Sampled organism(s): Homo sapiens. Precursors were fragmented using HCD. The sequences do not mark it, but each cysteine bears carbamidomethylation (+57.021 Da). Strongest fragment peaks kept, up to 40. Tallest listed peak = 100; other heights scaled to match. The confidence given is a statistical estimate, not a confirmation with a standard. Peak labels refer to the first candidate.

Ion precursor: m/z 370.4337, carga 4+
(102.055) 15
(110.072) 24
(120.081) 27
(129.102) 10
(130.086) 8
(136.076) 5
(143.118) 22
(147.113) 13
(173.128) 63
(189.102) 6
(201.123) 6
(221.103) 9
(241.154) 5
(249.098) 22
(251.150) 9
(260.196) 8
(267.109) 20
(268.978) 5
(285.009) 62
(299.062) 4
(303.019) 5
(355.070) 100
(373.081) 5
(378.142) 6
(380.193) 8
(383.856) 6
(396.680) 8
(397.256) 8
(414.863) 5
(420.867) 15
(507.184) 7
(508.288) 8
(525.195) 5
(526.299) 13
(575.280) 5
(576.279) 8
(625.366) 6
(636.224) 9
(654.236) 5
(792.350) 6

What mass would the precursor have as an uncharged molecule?
Applying (m/z − 1.00728) × 4 yields 1477.706 Da.

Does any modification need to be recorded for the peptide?
No reportable modification.

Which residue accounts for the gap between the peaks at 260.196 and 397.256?
gap=137.060; residue=histidine (H); residue mass=137.059

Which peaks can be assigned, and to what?
147.113 -> y1+; 260.196 -> y2+; 397.256 -> y3+; 526.299 -> y4+; 625.366 -> y5+; 575.280 -> y9++; 383.856 -> y9+++; 201.123 -> b2+; 129.102 -> y1-H2O+; 130.086 -> y1-NH3+; 508.288 -> y4-H2O+; 173.128 -> a2+; 380.193 -> int. LEH; 525.195 -> int. EHEE; 102.055 -> imm E; 110.072 -> imm H

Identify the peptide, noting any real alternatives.
SLEHEEEVEHLK
How sure: very strong, 99%

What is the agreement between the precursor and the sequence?
Theory gives m/z 370.4335; the error is then +0.5 ppm.

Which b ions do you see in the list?
b2.

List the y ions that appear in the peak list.
y1, y2, y3, y4, y5 and y9.